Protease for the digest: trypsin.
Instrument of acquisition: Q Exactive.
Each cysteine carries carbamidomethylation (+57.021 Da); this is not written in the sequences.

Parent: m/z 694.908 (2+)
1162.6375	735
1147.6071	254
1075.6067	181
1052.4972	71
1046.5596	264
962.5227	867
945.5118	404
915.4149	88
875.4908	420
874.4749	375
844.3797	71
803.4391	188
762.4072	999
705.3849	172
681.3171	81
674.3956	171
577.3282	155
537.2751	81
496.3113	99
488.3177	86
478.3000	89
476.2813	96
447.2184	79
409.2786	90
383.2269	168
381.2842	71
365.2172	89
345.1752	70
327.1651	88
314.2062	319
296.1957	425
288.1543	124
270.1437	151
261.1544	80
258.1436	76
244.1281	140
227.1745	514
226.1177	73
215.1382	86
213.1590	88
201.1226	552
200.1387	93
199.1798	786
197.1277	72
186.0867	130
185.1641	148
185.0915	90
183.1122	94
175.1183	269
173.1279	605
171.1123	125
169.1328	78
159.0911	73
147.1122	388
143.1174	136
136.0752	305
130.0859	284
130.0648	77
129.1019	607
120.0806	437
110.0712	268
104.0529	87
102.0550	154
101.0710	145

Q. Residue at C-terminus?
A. R, arginine.

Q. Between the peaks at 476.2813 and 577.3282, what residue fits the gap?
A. A residue mass of 101.0477, that of threonine (T), matches the observed gap of 101.0469.

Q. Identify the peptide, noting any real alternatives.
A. {"LLSLSLGQTSLTR": "almost certain"}

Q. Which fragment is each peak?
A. imm Q = 101.0710; LG-CO internal = 143.1174; LG internal = 171.1123; LS-CO internal = 173.1279; y1 = 175.1183; LS-H2O internal = 183.1122; GQ internal = 186.0867; LT-H2O internal = 197.1277; a2 = 199.1798; LS internal = 201.1226; LT internal = 215.1382; b2 = 227.1745; SLG internal = 258.1436; SLS-H2O internal = 270.1437; SLS internal = 288.1543; b3-H2O = 296.1957; b3 = 314.2062; b4-H2O = 409.2786; y4 = 476.2813; b5-H2O = 496.3113; y5 = 577.3282; y6 = 705.3849; y7 = 762.4072; y8 = 875.4908; y9 = 962.5227; y10 = 1075.6067; y11 = 1162.6375
Likely also present: SGVTTAAEWSLLR (2+), giving b3 = 244.1281; b4 = 345.1752; y4 = 488.3177; y5 = 674.3956; y6 = 803.4391; y7 = 874.4749; y8 = 945.5118; y9 = 1046.5596; y10 = 1147.6071